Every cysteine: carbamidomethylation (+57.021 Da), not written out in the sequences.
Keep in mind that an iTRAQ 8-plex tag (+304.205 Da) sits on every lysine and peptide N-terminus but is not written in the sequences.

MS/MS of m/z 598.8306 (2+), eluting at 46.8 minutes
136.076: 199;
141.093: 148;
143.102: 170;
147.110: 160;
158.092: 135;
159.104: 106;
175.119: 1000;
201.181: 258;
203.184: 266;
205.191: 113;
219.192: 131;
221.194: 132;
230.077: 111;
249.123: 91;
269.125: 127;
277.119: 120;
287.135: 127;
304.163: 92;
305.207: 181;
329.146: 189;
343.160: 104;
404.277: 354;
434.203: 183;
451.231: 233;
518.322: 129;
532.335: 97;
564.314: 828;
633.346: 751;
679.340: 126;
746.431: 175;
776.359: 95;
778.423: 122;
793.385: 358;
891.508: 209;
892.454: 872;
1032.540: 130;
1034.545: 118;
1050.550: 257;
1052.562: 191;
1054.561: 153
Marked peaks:
158.092	y1-NH3
175.119	y1
230.077	int. ND
249.123	int. FE-CO
277.119	int. FE
287.135	y2-NH3
304.163	y2
343.160	int. NDI
404.277	b1
434.203	y3-NH3
451.231	y3
518.322	b2
564.314	y4
633.346	b3
679.340	y5
746.431	b4
776.359	y6-NH3
793.385	y6
What it could be:
- VNDIFER (almost certain, 99%)
Chemical formula: C46[13C]7H85N14[15N]O16; Theoretical neutral mass: 1195.6504 Da; Precursor mass error: -3.1 ppm; Bonds covered: 6 of 6; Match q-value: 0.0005; Neutral mass: 1195.647 Da; Residues whose order the peaks leave open: none

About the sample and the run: Species of origin: Sus scrofa domesticus. Sample details: run type: fraction series; strain: Duroc x Landrace x Large White crossbred; material: longissimus dorsi skeletal muscle; multiplexed diets: control (1.31% lysine), lysine deficiency (0.83% lysine), lysine rescue, pooled reference; fraction: 12. Digestion was done with trypsin. Fragmentation by HCD; spectra measured on Orbitrap Fusion.